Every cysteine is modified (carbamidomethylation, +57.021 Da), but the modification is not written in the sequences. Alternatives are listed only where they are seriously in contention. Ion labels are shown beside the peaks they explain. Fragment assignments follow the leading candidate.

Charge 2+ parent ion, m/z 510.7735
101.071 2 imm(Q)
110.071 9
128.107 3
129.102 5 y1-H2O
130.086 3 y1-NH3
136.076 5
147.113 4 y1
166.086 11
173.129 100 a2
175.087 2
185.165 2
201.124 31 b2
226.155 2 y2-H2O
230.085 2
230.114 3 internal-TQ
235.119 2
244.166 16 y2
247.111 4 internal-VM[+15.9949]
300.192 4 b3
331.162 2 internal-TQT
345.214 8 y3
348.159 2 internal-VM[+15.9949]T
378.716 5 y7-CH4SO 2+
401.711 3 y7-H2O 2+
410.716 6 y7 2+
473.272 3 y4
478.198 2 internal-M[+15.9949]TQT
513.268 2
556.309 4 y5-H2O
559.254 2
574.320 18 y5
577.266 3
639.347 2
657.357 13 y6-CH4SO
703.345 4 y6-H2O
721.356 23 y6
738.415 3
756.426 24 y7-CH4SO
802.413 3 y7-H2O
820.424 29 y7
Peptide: SIVM[+15.9949]TQTPK
Confidence: 99%
Theoretical neutral mass: 1019.5321 Da; Matched intensity: 87%; Backbone bonds with an ion: 7 of 8; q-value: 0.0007; Precursor neutral mass: 1019.532 Da; Residues the ladder does not order: S1-I2

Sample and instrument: Sample species: Mus musculus. Sample conditions: material: blood plasma. Digestion: trypsin. Fragmentation was done with HCD.